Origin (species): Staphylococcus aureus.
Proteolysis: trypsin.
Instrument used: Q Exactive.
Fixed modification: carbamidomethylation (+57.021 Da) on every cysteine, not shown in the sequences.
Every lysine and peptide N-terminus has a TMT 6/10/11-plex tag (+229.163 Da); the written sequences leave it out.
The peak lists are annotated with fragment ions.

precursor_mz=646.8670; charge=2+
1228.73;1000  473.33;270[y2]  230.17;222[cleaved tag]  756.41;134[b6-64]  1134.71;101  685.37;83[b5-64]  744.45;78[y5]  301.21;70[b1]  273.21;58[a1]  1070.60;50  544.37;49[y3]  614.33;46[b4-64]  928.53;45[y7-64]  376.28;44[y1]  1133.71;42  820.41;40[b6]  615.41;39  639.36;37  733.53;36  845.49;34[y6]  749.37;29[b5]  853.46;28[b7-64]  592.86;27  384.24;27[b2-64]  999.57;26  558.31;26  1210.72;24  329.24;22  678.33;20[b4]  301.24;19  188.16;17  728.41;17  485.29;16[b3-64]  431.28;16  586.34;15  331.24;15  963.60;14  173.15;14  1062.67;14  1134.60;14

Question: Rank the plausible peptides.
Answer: AM[+15.9949]TEAAPK
Estimated probability: 99%

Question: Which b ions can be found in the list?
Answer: b1, b4, b5 and b6.

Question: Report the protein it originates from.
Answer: succinate dehydrogenase (sdhA, A0A844R4Z4), residues 98 to 105 (other genes whose proteins hold it: 3).

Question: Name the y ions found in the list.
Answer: y1, y2, y3, y5 and y6.

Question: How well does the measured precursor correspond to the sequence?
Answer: theoretical_mz=646.8679; error=-1.3 ppm.